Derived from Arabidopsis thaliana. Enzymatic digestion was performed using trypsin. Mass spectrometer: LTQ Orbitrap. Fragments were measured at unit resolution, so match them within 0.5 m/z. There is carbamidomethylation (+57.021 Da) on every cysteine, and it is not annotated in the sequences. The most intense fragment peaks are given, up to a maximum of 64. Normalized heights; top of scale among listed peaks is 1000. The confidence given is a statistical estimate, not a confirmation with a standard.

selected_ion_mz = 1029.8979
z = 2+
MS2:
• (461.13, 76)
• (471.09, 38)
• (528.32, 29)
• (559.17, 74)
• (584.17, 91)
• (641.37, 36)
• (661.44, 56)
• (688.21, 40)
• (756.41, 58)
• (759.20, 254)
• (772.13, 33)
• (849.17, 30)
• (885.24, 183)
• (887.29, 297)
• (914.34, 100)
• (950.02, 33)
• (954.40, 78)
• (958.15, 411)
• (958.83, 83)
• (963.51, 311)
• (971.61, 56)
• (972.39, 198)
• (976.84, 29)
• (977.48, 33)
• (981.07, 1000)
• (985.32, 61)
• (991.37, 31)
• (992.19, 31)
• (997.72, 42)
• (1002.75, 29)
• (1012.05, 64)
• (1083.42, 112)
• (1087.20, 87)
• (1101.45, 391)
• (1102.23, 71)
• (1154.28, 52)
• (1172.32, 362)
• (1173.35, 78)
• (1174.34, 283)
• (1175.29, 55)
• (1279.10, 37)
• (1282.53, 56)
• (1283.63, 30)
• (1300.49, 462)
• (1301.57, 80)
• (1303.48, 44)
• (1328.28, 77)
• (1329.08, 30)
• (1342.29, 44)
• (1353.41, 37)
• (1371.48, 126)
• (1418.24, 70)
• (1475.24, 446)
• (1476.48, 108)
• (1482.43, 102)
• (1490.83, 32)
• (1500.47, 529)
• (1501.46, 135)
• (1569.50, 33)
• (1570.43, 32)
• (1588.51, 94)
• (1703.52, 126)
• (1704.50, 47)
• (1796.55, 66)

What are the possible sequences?
LLEDIGDESEAQAES[Phospho]EED 99%

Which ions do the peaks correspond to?
461.13 is y4-H3PO4, 471.09 is b4, 559.17 is y4, 584.17 is b5, 641.37 is b6, 688.21 is y5, 756.41 is b7, 759.20 is y6, 885.24 is b8, 887.29 is y7, 954.40 is b9-H2O, 958.15 is y8, 972.39 is b9, 981.07 is parent-H3PO4^2, 1083.42 is b10-H2O, 1087.20 is y9, 1101.45 is b10, 1154.28 is b11-H2O, 1172.32 is b11, 1173.35 is b11 13C, 1174.34 is y10, 1175.29 is y10 13C, 1282.53 is b12-H2O, 1283.63 is b12-H2O 13C, 1300.49 is b12, 1301.57 is b12 13C, 1303.48 is y11, 1353.41 is b13-H2O, 1371.48 is b13, 1418.24 is y12, 1475.24 is y13, 1482.43 is b14-H2O, 1500.47 is b14, 1501.46 is b14 13C, 1569.50 is b15-H3PO4, 1588.51 is y14, 1703.52 is y15, 1704.50 is y15 13C, 1796.55 is b16

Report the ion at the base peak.
The ion parent-H3PO4^2 gives the peak at m/z 981.07; it corresponds to the whole peptide after loss of phosphoric acid.

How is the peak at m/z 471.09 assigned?
Ion: b4. m/z: 471.09. Corresponds to the first 4 residues (LLED), charge 1+.

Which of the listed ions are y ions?
y4, y5, y6, y7, y8, y9, y10, y11, y12, y13, y14 and y15.

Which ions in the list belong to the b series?
b4, b5, b6, b7, b8, b9, b10, b11, b12, b13, b14 and b16.